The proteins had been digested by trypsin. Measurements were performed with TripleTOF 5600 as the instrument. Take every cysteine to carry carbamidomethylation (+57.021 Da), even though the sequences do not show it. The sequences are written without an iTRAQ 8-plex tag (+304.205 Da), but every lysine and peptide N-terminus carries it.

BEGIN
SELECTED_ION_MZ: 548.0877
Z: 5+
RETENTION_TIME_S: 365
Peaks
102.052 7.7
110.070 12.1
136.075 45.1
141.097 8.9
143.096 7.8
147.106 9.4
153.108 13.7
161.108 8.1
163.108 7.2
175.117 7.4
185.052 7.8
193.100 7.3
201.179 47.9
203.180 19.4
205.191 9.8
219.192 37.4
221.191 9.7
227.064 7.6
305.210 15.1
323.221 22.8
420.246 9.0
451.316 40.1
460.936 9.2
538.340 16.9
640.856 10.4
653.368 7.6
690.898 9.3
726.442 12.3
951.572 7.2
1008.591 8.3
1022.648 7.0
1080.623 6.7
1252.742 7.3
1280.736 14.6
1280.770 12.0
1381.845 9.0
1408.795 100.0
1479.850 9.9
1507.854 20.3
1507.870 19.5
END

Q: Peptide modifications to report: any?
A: Negative.

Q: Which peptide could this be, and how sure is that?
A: RKEEEQVMSNEDDSK, 99%

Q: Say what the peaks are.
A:
1408.795	b6
451.316	y1
1507.870	b7
538.340	y2
305.210	tag ion
1280.736	b5
653.368	y3
1252.742	a5
1022.648	b3

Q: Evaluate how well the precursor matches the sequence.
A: The error is -5.2 ppm relative to the theoretical m/z of 548.0906.